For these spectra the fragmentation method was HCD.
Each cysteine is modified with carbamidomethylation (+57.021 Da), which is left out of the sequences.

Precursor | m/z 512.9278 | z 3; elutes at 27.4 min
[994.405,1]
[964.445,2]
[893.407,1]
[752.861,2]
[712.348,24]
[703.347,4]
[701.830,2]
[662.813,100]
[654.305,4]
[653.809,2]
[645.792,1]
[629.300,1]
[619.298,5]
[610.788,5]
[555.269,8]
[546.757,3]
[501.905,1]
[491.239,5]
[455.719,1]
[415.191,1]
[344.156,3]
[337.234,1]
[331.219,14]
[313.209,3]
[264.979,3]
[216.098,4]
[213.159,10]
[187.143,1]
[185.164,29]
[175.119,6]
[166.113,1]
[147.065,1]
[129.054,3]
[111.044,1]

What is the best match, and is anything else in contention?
{"IVSQQATYEADRR": "high"}

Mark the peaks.
y1 175.119
y2 331.219
y2(2+) 166.113
y7(2+) 455.719
y8(2+) 491.239
y9(2+) 555.269
y10(2+) 619.298
y11(2+) 662.813
y12(2+) 712.348
b2 213.159
y2-H2O 313.209
y5-NH3 629.300
y7-NH3 893.407
y8-NH3 964.445
y9-NH3(2+) 546.757
y10-NH3(2+) 610.788
y11-H2O(2+) 653.809
y11-NH3(2+) 654.305
y12-H2O(2+) 703.347
a2 185.164
SQ internal 216.098
SQQ internal 344.156
SQQA internal 415.191

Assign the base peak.
The ion observed at m/z 662.813 is y11(2+). It represents the last 11 residues (SQQATYEADRR), charge 2+.

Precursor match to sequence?
The m/z calculates to 512.9303, so the error is -5.0 ppm.

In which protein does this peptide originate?
Thioredoxin domain-containing protein 16 (TXNDC16, Q9P2K2), residues 276 to 288.